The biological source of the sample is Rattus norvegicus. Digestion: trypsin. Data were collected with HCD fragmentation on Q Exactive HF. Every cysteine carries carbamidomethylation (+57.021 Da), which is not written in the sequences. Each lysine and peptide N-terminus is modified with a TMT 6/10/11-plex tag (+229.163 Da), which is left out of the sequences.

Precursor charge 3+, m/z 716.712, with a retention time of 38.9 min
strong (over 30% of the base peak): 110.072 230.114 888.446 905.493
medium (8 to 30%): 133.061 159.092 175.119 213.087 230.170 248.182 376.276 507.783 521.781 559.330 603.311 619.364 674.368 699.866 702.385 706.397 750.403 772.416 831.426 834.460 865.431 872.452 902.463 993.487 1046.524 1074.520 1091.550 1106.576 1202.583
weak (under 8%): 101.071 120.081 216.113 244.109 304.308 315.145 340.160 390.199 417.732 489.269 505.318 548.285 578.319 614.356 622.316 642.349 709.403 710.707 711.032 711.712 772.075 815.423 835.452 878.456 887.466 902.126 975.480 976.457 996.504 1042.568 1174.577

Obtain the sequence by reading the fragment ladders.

The neutral mass calculated from the precursor m/z 716.712 and charge 3+ is 2147.114 Da.

y-ion ladder, read starting at the C-terminus, from H2O plus a proton (19.018):
y1 376.276: +357.258 = K(+229.16)
y2 505.318: +129.042 = E
y3 619.364: +114.046 = N
y4 750.403: +131.039 = M
y5 865.431: +115.028 = D
y6 993.487: +128.056 = Q
y7 1106.576: +113.089 = L/I
Final y -> MH+: 1041.55 = unidentified residues

The b ladder begins at 1.007 (a proton) and is read from the N-terminus:
b ion 559.330: +558.323 = unidentified residues
b ion 706.397: +147.067 = F
b ion 834.460: +128.063 = Q
b ion 905.493: +71.033 = A

b 905.493 plus y 1106.576 differs from the neutral mass plus two protons by 137.06 = H

What the steps support is {558.323}FQAHLQDMNEK; they leave the rest open. Read L as L or I.

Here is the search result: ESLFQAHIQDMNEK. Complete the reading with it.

The gap of 558.323 is [TMT6plex]-ESL, calculated 558.322.
The whole peptide comes to 2147.109 Da, against 2147.114 measured.

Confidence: 99%
Explained peaks: 376.276 y1, 505.318 y2, 619.364 y3, 750.403 y4, 865.431 y5, 993.487 y6, 1106.576 y7, 622.316 y8++, 559.330 b3, 706.397 b4, 834.460 b5, 905.493 b6, 521.781 b7++, 578.319 b8++, 642.349 b9++, 699.866 b10++, 975.480 y6-H2O, 976.457 y6-NH3, 710.707 precursor-H2O+++, 711.032 precursor-NH3+++, 101.071 imm Q, 110.072 imm H, 120.081 imm F, 230.170 tag ion